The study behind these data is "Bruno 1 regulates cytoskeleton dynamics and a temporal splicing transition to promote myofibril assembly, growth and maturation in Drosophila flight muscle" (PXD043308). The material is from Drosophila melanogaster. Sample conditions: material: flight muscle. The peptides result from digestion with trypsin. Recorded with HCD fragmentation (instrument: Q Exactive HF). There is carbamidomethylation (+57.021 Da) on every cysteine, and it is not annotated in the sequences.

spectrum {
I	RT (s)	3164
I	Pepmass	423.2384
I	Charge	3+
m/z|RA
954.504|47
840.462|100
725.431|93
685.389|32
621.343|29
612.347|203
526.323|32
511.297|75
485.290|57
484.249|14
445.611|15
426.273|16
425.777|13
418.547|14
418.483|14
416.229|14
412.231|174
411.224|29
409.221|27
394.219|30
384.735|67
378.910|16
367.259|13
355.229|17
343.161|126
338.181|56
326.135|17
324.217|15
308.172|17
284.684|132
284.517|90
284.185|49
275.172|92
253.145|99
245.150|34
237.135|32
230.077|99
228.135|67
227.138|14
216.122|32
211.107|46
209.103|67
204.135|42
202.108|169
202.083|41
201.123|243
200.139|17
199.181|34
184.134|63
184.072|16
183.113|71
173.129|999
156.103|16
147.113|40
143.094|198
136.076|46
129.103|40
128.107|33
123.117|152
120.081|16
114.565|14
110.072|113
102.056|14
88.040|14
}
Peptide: SLLNDITVHAGK
P(correct): 99%
Mass error: +0.1 ppm
Cleavages seen: 10 of 11
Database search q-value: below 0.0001
Peak assignments: immonium D 88.04 | immonium H 110.07 | y1-H2O 129.10 | y1 147.11 | a2 173.13 | b2-H2O 183.11 | int(LN-CO) 200.14 | b2 201.12 | int(ND-CO) 202.08 | y2 204.14 | int(HA) 209.10 | int(LN) 228.14 | int(ND) 230.08 | int(VH) 237.14 | y3 275.17 | int(VHA) 308.17 | int(TVH) 338.18 | int(LND) 343.16 | y4-H2O 394.22 | int(TVHA) 409.22 | b4-NH3 411.22 | y4 412.23 | y5 511.30 | y6 612.35 | y7 725.43 | y8 840.46 | y9 954.50